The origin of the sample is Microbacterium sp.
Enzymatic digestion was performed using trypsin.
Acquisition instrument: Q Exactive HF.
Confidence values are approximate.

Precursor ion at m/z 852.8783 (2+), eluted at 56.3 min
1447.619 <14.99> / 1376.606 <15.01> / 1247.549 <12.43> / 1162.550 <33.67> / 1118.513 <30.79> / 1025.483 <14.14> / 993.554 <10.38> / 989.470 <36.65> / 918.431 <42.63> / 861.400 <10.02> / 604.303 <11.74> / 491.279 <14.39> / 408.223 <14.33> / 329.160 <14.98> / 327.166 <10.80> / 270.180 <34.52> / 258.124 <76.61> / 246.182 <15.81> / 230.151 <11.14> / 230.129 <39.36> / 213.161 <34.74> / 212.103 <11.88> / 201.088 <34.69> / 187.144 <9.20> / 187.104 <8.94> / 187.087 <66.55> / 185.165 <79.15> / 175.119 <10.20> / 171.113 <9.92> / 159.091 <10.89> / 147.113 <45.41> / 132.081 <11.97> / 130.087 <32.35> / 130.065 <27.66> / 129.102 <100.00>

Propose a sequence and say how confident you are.
AWAEEEAGEQGWDVK
Conf.: 99%
Lower-ranked matches: -

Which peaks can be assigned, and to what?
y1 147.11, y2 246.18, y5 604.30, y7 861.40, y8 918.43, y9 989.47, y10 1118.51, y11 1247.55, y12 1376.61, y13 1447.62, b2 258.12, b3 329.16, y1-18 129.10, y1-17 130.09, a2 230.13, internal AE 201.09, imm(W) 159.09
Further peaks fit a co-eluting peptide: IVGLDTKPGATVEIHFQSGDSTGVK (3+), giving b2 213.16, b3 270.18, y5 491.28, y10 1025.48, y11 1162.55